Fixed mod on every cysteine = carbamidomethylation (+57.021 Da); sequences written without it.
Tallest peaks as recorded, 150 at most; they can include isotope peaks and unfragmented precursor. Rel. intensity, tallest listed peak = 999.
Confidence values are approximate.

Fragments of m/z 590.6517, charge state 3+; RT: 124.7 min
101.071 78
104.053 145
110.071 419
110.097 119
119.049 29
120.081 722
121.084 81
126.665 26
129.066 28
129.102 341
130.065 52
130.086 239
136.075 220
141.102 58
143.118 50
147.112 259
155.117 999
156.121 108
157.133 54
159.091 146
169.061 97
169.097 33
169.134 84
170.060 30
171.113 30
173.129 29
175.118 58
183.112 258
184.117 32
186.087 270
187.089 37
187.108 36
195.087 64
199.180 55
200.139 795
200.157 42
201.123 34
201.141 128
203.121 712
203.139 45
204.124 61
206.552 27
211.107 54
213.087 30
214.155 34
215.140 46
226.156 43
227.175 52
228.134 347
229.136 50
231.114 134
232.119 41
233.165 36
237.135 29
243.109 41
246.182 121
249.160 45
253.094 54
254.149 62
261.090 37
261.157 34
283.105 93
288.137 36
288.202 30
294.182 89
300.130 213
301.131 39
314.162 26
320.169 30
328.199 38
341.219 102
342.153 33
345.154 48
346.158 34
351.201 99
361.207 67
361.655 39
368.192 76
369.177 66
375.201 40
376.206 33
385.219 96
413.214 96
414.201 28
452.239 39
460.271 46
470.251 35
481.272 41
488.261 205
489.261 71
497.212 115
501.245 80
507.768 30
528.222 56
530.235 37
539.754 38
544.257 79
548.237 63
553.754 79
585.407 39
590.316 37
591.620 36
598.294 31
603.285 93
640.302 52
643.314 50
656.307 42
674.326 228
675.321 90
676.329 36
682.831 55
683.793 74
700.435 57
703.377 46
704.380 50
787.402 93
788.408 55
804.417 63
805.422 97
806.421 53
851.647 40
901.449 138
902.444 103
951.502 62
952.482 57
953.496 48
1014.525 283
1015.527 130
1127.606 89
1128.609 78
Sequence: VMGQNLILNIADHGFK
Match confidence: secure, 99%
Close rivals: none close
Formula: C79H128N22O22S | Monoisotopic mass: 1768.9294 Da | Intensity explained: 42% | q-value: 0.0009 | From protein: 6-phosphogluconate dehydrogenase, decarboxylating (DASC09_037920, A0AAV5QPG0) | Residues: 14-29 | Specificity: one end was not made by the enzyme
Interpreted peaks:
120.081 F immonium
203.121 a_2
110.071 H immonium
129.102 y_1-H2O
1014.525 y_9
147.112 y_1
130.086 y_1-NH3
674.326 y_6
300.130 int. GQN
488.261 y_4
104.053 M immonium
901.449 y_8
231.114 b_2
1015.527 y_9 isotope
341.219 int. NLI
351.201 y_3
413.214 int. GQNL
603.285 y_5
787.402 y_7
294.182 y_2
1127.606 y_10
121.084 F immonium isotope
101.071 Q immonium
1128.609 y_10 isotope
489.261 y_4 isotope
204.124 a_2 isotope
788.408 y_7 isotope
643.314 b_6
656.307 y_6-H2O
232.119 b_2 isotope
301.131 int. GQN isotope
530.235 b_5
288.137 b_3
470.251 y_4-H2O
342.153 int. HGF
507.768 y_9++

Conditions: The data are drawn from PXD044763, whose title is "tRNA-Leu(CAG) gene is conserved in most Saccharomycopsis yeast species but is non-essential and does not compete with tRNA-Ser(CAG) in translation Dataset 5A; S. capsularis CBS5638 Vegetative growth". The sample was taken from Saccharomycopsis capsularis. For digestion, trypsin was used. Instrument used: Q Exactive. Fragmentation used: HCD.